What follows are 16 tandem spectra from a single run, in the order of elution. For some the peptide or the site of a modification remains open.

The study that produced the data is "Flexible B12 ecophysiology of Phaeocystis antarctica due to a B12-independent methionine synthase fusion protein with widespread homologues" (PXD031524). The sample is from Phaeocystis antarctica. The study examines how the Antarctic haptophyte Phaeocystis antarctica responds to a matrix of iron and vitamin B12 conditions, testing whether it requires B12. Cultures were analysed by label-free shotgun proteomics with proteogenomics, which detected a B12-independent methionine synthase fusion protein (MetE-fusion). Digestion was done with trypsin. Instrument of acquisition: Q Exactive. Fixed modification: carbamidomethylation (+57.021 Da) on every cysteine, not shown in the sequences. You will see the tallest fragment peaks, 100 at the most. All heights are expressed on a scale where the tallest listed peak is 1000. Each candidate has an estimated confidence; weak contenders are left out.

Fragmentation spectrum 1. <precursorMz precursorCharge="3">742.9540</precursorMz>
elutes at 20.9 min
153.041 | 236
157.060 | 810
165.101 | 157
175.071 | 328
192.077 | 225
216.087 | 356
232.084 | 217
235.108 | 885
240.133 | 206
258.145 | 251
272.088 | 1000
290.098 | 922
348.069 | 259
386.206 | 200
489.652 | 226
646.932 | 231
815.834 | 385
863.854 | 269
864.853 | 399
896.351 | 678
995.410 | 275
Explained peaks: 157.060 is b2-H2O, 175.071 is b2, 258.145 is y2-NH3, 272.088 is b3-H2O, 290.098 is b3, 386.206 is y3-NH3, 815.834 is y13 2+
Best match: SSDFCM[Oxidation]DDTEKEDTM[Oxidation]QQK 60%

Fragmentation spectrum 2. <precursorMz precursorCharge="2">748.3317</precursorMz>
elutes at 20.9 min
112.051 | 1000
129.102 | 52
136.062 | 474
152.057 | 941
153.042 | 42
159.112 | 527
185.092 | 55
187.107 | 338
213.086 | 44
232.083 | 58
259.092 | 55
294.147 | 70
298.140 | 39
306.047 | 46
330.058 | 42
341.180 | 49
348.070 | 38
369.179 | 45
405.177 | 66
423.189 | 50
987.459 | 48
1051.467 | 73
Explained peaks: 129.102 is y1-H2O, 159.112 is a2, 187.107 is b2, 294.147 is y2, 298.140 is b3-H2O, 405.177 is y3-H2O, 423.189 is y3, 1051.467 is y9
Best match: SVEETNAENVEM[Oxidation]K 90%
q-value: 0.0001 | Residues the ladder does not order: S1-V2, T5-V10, M12-K13

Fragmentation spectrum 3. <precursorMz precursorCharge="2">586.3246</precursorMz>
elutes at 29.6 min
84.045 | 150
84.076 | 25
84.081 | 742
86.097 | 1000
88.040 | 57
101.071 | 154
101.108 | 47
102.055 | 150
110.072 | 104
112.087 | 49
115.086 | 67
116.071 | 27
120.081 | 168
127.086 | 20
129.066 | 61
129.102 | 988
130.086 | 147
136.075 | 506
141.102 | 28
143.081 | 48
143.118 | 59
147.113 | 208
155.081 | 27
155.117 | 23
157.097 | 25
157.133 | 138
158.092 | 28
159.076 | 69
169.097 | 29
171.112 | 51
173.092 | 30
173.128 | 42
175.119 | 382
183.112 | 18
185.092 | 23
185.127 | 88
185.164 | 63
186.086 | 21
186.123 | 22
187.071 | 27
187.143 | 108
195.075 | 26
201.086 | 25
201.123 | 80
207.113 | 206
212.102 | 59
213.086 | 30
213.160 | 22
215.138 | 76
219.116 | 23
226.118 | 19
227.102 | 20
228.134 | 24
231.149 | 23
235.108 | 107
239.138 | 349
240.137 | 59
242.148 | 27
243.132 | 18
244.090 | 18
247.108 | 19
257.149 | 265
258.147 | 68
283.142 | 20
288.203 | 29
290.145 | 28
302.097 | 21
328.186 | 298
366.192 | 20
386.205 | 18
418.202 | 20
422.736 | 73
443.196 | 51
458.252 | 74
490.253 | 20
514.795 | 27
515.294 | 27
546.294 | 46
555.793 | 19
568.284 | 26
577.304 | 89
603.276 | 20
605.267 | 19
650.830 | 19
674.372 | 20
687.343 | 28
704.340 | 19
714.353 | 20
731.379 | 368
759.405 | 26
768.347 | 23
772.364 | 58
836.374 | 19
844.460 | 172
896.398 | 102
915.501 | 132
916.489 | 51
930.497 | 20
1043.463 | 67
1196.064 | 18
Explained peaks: 84.045 is Imm-Q-NH3, 84.081 is Imm-K-NH3, 86.097 is Imm-L/I, 88.040 is Imm-D, 101.071 is Imm-Q, 101.108 is Imm-K, 112.087 is Imm-R-NH3, 116.071 is a1, 158.092 is y1-NH3, 175.119 is y1, 239.138 is b2-H2O, 242.148 is int AIG, 257.149 is b2, 290.145 is y2, 328.186 is b3, 366.192 is y6 2+, 418.202 is y3, 422.736 is y7 2+, 458.252 is y8 2+, 514.795 is y9 2+, 515.294 is y9 2+ isotope, 546.294 is y4, 714.353 is y6-NH3, 731.379 is y6, 844.460 is y7, 915.501 is y8
Best match: [Acetyl]-TIAIGQKQDR 99%
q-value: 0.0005 | Residues the ladder does not order: G5-Q6

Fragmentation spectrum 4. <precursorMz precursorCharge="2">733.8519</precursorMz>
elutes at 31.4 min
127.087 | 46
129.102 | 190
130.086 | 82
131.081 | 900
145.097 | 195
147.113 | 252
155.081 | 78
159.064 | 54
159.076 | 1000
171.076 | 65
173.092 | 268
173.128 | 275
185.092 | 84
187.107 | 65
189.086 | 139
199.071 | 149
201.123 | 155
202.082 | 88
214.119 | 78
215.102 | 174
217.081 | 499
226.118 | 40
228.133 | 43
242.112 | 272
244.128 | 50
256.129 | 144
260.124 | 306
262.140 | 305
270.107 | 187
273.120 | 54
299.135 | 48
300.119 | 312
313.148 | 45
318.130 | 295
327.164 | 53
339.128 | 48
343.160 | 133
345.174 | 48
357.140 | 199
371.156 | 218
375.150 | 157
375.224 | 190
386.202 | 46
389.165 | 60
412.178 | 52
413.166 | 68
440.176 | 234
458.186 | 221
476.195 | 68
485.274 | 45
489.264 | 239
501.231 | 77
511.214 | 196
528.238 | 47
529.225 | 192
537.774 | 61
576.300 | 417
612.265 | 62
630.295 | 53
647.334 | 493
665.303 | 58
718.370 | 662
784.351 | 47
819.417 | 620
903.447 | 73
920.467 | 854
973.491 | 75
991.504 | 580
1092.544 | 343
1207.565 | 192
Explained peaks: 129.102 is y1-H2O, 130.086 is y1-NH3, 131.081 is a2, 145.097 is int AT-CO, 147.113 is y1, 155.081 is int AT-H2O, 159.076 is b2, 173.092 is int AT, 189.086 is int TD-CO, 199.071 is int TD-H2O, 202.082 is int SN, 217.081 is int TD, 228.133 is int NL, 242.112 is b3-H2O, 244.128 is y2-H2O, 260.124 is b3, 262.140 is y2, 273.120 is int ASN, 300.119 is int TDT-H2O, 318.130 is int TDT, 343.160 is int NLD, 345.174 is int ATTA, 357.140 is b4-H2O, 375.150 is b4, 375.224 is y3, 386.202 is int ASNL, 389.165 is int ATDT, 458.186 is b5-H2O, 476.195 is b5, 489.264 is y4, 529.225 is b6-H2O, 537.774 is y11-H2O 2+, 576.300 is y5, 647.334 is y6, 718.370 is y7, 819.417 is y8, 903.447 is y9-NH3, 920.467 is y9, 973.491 is y10-H2O, 991.504 is y10, 1092.544 is y11, 1207.565 is y12
Best match: SATDTATTAASNLDK 99%
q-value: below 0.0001 | Residues the ladder does not order: S1-A2

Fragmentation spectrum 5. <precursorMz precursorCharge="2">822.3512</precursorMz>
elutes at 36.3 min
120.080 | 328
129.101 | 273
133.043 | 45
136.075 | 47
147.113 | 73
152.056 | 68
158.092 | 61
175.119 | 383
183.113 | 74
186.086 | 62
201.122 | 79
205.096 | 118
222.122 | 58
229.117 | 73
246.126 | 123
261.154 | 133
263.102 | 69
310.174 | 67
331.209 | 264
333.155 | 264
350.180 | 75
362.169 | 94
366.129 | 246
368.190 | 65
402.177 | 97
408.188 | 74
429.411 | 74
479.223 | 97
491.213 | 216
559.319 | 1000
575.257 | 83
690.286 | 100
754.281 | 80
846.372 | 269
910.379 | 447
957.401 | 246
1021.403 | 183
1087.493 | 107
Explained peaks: 120.080 is Imm-F, 129.101 is y1-H2O, 133.043 is Imm-C(cam), 147.113 is y1, 205.096 is b2, 261.154 is y2, 333.155 is b3, 402.177 is int QCL, 408.188 is y3, 479.223 is y4, 575.257 is y5-CH4SO, 690.286 is y6-CH4SO, 754.281 is y6, 846.372 is y8-CH4SO, 910.379 is y8, 1021.403 is y9-NH3
Best match: FGQCLQGVDCAM[Oxidation]NK 99%
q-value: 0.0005 | Residues the ladder does not order: F1-G2, C4-Q6, G7-V8, D9-C10

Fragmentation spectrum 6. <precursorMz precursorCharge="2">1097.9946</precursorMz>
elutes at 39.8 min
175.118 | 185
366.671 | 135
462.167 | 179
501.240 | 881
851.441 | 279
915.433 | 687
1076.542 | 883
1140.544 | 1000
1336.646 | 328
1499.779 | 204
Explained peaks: 175.118 is y1, 462.167 is b4, 501.240 is y4, 851.441 is y8-CH4SO, 915.433 is y8, 1076.542 is y10-CH4SO, 1140.544 is y10
Best match: M[Oxidation]DQANGPEPVPQPGM[Oxidation]IPNDR 90%
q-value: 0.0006 | Residues the ladder does not order: M1-A4, N5-V10, P11-Q12, P13-I16, P17-D19

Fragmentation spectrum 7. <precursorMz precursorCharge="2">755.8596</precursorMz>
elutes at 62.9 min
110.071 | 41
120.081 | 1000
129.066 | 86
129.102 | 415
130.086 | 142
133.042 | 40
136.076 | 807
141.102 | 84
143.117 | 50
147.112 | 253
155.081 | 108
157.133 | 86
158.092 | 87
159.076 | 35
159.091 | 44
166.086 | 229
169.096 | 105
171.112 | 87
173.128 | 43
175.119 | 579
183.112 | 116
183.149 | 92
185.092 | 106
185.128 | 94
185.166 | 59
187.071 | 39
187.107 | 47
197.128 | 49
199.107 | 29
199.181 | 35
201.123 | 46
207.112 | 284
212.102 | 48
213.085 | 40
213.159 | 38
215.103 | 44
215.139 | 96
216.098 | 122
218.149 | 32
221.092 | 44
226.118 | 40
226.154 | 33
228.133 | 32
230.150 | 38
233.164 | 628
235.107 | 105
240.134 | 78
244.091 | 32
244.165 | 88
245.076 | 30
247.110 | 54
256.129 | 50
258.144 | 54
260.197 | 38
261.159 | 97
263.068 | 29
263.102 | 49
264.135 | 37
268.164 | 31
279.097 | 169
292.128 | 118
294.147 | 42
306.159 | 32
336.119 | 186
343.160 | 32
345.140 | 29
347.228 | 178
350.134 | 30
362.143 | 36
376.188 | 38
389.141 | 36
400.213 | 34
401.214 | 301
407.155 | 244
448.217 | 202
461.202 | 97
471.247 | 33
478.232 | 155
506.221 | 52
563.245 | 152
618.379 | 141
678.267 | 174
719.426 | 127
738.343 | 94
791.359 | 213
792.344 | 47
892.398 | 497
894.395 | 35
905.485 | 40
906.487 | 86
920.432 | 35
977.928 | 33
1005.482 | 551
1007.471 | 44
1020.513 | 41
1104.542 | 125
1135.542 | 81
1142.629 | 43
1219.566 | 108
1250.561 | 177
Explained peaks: 129.066 is b2, 136.076 is Imm-Y, 158.092 is y1-NH3, 175.119 is y1, 264.135 is a3, 292.128 is b3, 336.119 is int GYD, 389.141 is b4-H2O, 407.155 is b4, 448.217 is y4, 478.232 is a5, 506.221 is b5, 563.245 is y5, 678.267 is y6, 791.359 is y7, 892.398 is y8, 1005.482 is y9, 1104.542 is y10, 1219.566 is y11
Best match: AGYDVLTLDDSADR 90%
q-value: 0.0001 | Residues the ladder does not order: A1-G2, S11-D13

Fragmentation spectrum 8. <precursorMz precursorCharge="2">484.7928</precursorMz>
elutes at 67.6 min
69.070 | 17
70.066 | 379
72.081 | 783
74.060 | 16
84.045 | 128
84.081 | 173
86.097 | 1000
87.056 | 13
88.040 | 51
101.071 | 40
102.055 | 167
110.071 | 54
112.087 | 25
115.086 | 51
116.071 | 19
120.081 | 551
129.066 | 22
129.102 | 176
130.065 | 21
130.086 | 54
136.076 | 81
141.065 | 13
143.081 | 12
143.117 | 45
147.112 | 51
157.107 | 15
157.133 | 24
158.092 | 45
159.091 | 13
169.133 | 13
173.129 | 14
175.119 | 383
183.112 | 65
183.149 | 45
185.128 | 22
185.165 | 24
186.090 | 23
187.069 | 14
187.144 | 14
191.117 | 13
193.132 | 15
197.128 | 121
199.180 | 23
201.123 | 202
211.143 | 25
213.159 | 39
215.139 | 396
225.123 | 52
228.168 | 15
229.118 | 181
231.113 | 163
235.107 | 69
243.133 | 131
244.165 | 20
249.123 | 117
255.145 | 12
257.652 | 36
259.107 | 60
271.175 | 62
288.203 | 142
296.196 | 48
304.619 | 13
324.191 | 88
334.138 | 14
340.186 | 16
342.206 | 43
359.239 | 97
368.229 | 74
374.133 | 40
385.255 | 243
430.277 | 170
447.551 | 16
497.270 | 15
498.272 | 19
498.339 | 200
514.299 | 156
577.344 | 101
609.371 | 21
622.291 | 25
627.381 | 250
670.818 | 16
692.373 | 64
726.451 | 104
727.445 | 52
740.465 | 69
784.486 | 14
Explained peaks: 70.066 is Imm-P, 72.081 is Imm-V, 84.045 is Imm-E-H2O, 86.097 is Imm-L/I, 102.055 is a1, 112.087 is Imm-R-NH3, 157.107 is y1-H2O, 158.092 is y1-NH3, 175.119 is y1, 183.149 is int LP-CO, 185.165 is int LV-CO, 201.123 is int VE-CO, 211.143 is int LP, 213.159 is int LV, 215.139 is a2, 225.123 is b2-H2O, 229.118 is int VE, 243.133 is b2, 271.175 is y2-NH3, 288.203 is y2, 324.191 is b3-H2O, 340.186 is int ELP, 368.229 is y3-NH3, 385.255 is y3, 498.339 is y4, 609.371 is y5-H2O, 627.381 is y5, 726.451 is y6
Best match: ELVELPLR 99%
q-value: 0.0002 | Residues the ladder does not order: E1-L2

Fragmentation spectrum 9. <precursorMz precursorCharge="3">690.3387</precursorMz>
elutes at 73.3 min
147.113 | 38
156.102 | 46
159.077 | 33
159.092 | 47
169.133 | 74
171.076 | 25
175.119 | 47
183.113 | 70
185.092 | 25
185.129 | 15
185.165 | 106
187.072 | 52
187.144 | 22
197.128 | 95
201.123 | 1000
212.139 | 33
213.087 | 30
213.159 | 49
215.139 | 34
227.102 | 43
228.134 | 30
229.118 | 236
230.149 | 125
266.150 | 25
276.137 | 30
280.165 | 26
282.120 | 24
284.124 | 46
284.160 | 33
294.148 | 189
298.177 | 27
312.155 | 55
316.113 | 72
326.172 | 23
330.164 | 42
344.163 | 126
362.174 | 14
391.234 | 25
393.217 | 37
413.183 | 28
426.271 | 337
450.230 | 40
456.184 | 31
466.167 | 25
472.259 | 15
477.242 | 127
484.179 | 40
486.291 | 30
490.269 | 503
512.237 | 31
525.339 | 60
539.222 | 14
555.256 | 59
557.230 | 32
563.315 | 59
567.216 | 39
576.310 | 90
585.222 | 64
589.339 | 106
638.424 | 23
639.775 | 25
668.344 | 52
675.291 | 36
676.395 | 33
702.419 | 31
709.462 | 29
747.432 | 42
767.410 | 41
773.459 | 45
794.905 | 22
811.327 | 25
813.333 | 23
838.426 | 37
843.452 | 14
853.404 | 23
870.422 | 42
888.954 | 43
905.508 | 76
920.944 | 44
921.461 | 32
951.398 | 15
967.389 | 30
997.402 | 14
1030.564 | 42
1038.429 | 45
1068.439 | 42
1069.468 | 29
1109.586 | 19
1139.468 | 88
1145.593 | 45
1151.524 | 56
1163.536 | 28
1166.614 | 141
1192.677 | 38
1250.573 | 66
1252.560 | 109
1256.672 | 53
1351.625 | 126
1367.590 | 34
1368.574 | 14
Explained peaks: 147.113 is y1, 159.092 is Imm-W, 169.133 is int VP-CO, 185.129 is int AI, 185.165 is int IV-CO, 187.144 is int LT-CO, 197.128 is int VP, 201.123 is a2, 213.159 is int IV, 215.139 is int LT, 227.102 is int PE, 229.118 is b2, 230.149 is y2-CH4SO, 276.137 is y2-H2O, 282.120 is int GSH, 294.148 is y2, 312.155 is b3-H2O, 330.164 is b3, 344.163 is int PVM[Oxidation], 393.217 is y3, 413.183 is int PEW, 426.271 is y4-CH4SO, 472.259 is y4-H2O, 490.269 is y4, 525.339 is y5-CH4SO, 555.256 is int PEWAA, 589.339 is y5, 638.424 is y6-CH4SO, 639.775 is b12-H2O 2+, 668.344 is int PEWAAI, 675.291 is b13-H2O 2+, 702.419 is y6, 709.462 is y7-CH4SO, 773.459 is y7, 813.333 is b8, 838.426 is y16-CH4SO 2+, 870.422 is y16 2+, 888.954 is y17-CH4SO 2+, 920.944 is y17 2+, 1030.564 is y9, 1192.677 is y11-CH4SO, 1256.672 is y11, 1367.590 is b13
Best match: DLTSDGSHPEWAAIVPVM[Oxidation]K 99%
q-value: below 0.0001 | Residues the ladder does not order: D1-L2, S4-H8, P9-E10, W11-A12
Probable second peptide in the scan: DAELTPDAIDQNVLVGGSTR/3 at m/z 691.01, with 175.119 is y1, 187.072 is b2, 316.113 is b3, 477.242 is y5, 576.310 is y6, 1145.593 is y11

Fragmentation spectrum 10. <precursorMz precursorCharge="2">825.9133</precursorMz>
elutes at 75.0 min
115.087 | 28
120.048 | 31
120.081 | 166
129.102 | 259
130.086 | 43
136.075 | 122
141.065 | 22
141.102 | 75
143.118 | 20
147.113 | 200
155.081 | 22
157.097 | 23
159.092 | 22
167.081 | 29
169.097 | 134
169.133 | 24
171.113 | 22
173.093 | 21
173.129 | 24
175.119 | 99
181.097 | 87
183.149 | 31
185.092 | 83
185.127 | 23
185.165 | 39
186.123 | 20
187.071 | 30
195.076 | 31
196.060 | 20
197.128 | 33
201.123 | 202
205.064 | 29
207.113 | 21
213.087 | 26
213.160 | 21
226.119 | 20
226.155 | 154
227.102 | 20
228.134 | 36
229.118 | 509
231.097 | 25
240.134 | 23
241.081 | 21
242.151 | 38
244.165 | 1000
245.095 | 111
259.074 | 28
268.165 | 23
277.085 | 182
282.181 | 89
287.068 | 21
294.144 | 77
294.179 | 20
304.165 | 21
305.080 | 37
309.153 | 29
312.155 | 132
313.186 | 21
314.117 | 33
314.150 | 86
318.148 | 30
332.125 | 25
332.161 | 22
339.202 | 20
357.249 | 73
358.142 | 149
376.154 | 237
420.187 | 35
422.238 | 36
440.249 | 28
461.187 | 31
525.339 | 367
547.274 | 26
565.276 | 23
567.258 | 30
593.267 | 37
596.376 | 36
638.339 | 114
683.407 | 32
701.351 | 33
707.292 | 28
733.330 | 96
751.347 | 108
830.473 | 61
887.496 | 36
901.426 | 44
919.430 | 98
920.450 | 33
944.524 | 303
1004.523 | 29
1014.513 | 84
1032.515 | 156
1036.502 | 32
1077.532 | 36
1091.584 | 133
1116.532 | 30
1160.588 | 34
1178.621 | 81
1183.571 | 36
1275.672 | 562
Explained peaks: 120.081 is Imm-F, 129.102 is y1-H2O, 130.086 is y1-NH3, 141.102 is int AP-CO, 147.113 is y1, 157.097 is int PS-CO, 167.081 is int PS-H2O, 169.097 is int AP, 185.092 is int PS, 185.127 is int AI, 201.123 is a2, 226.155 is y2-H2O, 229.118 is b2, 240.134 is int APA, 244.165 is y2, 245.095 is int M[Oxidation]P, 259.074 is int EM[Oxidation]-H2O, 277.085 is int EM[Oxidation], 282.181 is int PAI, 312.155 is b3-CH4SO, 314.117 is int M[Oxidation]PS-H2O, 314.150 is int PSF-H2O, 332.125 is int M[Oxidation]PS, 332.161 is int PSF, 357.249 is y3, 358.142 is b3-H2O, 376.154 is b3, 525.339 is y5, 593.267 is int PSFGGF, 596.376 is y6, 638.339 is y13 2+, 683.407 is y7, 830.473 is y8, 887.496 is y9, 944.524 is y10, 1091.584 is y11, 1178.621 is y12, 1275.672 is y13
Best match: VEM[Oxidation]PSFGGFSAPAIPK 99%
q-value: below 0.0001 | Residues the ladder does not order: V1-E2, P12-A13

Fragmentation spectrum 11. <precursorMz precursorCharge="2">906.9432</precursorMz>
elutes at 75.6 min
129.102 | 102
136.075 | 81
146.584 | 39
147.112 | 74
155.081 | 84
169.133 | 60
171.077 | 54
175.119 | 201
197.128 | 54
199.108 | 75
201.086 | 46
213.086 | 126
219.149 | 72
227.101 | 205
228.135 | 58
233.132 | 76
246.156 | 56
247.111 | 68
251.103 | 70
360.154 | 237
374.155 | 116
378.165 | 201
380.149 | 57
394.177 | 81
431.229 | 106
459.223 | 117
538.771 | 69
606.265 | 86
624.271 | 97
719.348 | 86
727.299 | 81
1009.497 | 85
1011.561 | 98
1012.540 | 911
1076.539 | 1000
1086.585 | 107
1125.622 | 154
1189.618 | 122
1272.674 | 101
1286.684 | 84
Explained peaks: 175.119 is y1, 213.086 is b2-H2O, 246.156 is y2, 247.111 is int VM[Oxidation], 360.154 is b3-H2O, 378.165 is b3, 394.177 is int FVM[Oxidation], 459.223 is b4-H2O, 538.771 is y10 2+, 624.271 is b5, 719.348 is b6-H2O, 1012.540 is y10-CH4SO, 1076.539 is y10, 1125.622 is y11-CH4SO, 1189.618 is y11
Best match: ETFVM[Oxidation]IPLM[Oxidation]SEVGTAR 90%
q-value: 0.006 | Residues the ladder does not order: E1-F3, V4-M5, P7-T14

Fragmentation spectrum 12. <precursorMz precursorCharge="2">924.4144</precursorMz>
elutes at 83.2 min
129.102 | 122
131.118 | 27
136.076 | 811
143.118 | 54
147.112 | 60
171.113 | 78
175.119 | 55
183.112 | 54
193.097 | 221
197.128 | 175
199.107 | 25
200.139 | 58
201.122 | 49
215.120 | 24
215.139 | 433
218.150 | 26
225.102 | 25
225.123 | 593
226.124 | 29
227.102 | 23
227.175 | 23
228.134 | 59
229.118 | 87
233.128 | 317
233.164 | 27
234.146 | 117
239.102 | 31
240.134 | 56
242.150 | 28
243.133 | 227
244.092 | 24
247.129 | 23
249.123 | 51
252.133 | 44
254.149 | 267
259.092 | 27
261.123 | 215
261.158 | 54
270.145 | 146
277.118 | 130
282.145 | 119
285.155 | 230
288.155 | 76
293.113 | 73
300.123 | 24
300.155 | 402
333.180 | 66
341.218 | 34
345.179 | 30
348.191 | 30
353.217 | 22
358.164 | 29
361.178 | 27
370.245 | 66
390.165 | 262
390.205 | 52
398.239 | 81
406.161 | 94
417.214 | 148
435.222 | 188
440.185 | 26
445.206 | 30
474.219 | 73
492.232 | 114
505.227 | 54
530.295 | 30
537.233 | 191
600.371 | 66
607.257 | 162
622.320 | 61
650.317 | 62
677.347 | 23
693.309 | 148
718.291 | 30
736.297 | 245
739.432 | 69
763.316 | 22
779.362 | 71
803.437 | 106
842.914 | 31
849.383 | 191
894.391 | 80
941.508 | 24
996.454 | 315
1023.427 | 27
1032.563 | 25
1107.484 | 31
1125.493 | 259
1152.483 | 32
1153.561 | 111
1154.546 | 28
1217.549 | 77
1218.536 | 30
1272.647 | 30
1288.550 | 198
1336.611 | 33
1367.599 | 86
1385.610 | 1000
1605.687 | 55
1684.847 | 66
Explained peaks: 129.102 is y1-H2O, 136.076 is Imm-Y, 143.118 is int LG-CO, 147.112 is y1, 171.113 is int LG, 215.139 is a2, 225.123 is b2-H2O, 226.124 is b2-H2O isotope, 233.128 is int YP-CO, 233.164 is int FI-CO, 234.146 is y2, 243.133 is b2, 249.123 is int EF-CO, 259.092 is int EE, 261.123 is int YP, 261.158 is int FI, 277.118 is int EF, 282.145 is b3-H2O, 293.113 is int YE, 300.155 is b3, 345.179 is y3-H2O, 390.165 is int PYE, 390.205 is int EFI, 440.185 is int YEF, 445.206 is b4-H2O, 474.219 is y4-H2O, 492.232 is y4, 505.227 is int FIED, 537.233 is int PYEF, 607.257 is y5, 650.317 is int PYEFI, 693.309 is y11 2+, 718.291 is y6-H2O, 736.297 is y6, 779.362 is int PYEFIE, 849.383 is y7, 996.454 is y8, 1107.484 is y9-H2O, 1125.493 is y9, 1288.550 is y10, 1367.599 is y11-H2O, 1385.610 is y11, 1605.687 is y13
Best match: ELGYPYEFIEDEESK 99%
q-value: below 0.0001 | Residues the ladder does not order: E1-L2

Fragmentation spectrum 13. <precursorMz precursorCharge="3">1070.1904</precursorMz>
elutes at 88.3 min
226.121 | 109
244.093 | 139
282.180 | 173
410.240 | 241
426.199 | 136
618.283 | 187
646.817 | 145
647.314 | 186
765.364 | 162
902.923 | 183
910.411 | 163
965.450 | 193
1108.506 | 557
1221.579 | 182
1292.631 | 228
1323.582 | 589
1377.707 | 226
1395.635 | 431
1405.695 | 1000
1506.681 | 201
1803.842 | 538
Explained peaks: 244.093 is int DQ, 282.180 is int ALP, 410.240 is int PALQ, 618.283 is y5, 646.817 is b13 2+, 647.314 is b13 2+ isotope, 765.364 is y6, 965.450 is y8, 1108.506 is b11, 1221.579 is b12, 1292.631 is b13, 1323.582 is y12, 1377.707 is a14, 1405.695 is b14, 1803.842 is y17
Best match: GRGTTTGYDQAIALPALQAGGDESLFNENNK 90%
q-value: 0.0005 | Residues the ladder does not order: G1-A11, P15-A19, G20-E23, S24-L25, N27-K31

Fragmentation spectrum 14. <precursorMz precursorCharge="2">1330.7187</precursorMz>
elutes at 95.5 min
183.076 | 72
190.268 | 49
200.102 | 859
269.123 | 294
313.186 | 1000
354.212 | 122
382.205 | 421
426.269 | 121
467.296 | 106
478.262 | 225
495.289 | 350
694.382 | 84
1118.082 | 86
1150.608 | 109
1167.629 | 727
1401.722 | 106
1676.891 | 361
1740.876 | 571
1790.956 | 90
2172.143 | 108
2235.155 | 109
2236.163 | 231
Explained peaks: 183.076 is b2-NH3, 200.102 is b2, 269.123 is int PGN, 313.186 is b3, 382.205 is int IPGN, 426.269 is b4, 495.289 is int PGNIL, 694.382 is b7, 1118.082 is y21 2+, 1150.608 is y11-NH3, 1167.629 is y11, 1740.876 is y16, 2235.155 is y21, 2236.163 is y21 isotope
Best match: AQLIPGNILPLESM[Oxidation]PPGTVVNQVEK 90%
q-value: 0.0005 | Residues the ladder does not order: A1-Q2, P5-N7, P10-M14, P15-K25

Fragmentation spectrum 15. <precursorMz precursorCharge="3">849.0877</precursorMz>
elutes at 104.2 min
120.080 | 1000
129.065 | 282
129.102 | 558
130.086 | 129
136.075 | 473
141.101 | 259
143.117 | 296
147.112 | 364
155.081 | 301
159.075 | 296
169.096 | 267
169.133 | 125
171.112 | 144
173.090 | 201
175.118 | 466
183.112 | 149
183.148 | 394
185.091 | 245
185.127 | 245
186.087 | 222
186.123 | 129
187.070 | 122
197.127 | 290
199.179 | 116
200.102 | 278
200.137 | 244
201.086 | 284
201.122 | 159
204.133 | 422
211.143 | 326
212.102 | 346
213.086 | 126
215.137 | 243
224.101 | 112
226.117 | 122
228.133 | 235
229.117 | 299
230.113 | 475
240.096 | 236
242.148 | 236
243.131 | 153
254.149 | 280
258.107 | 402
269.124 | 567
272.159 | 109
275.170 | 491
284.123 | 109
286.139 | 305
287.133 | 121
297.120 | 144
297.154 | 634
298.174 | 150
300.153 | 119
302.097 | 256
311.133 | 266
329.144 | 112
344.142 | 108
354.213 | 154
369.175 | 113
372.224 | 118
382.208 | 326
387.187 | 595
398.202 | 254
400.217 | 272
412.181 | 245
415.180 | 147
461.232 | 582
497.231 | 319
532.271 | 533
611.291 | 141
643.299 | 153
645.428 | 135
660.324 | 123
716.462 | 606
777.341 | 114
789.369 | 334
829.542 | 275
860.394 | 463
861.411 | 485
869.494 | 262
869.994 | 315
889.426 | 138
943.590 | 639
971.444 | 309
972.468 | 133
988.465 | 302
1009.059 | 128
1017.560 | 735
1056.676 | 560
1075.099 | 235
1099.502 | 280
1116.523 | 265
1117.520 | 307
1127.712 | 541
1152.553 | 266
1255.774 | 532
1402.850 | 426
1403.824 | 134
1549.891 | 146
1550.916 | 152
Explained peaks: 129.102 is y1-H2O, 130.086 is y1-NH3, 147.112 is y1, 186.123 is y2-H2O, 201.122 is a2, 204.133 is y2, 229.117 is b2, 240.096 is int AGE-H2O, 258.107 is int AGE, 275.170 is y3, 300.153 is int DAL, 302.097 is int DDA, 311.133 is int QAE-H2O, 329.144 is int QAE, 344.142 is b3, 387.187 is y4-NH3, 415.180 is b4, 461.232 is y5, 532.271 is y6, 643.299 is y7-NH3, 660.324 is y7, 789.369 is y8, 889.426 is b8, 971.444 is y10-NH3, 988.465 is y10, 1099.502 is y11-NH3, 1116.523 is y11, 1117.520 is y11 isotope
Best match: IDDALM[Oxidation]TLLEANIQQAEQAGEAGK 99%
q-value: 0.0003 | Residues the ladder does not order: I1-D2, L5-L8, L9-I13, Q15-A16, G20-E21

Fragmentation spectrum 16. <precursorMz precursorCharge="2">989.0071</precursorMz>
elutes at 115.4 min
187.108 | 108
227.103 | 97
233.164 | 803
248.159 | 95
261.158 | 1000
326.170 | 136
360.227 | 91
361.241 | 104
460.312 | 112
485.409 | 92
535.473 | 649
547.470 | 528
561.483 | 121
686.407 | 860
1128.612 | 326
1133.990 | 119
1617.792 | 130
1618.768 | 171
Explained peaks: 187.108 is int VS, 227.103 is int EP, 233.164 is a2, 248.159 is y2, 261.158 is b2, 326.170 is int PEV, 360.227 is b3, 361.241 is y3, 460.312 is y4, 686.407 is y6, 1128.612 is y10, 1617.792 is y15
Best match: IFVSADTDAELEPEVLTK 90%
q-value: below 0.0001 | Residues the ladder does not order: I1-F2, S4-D8, A9-E12, P13-E14, T17-K18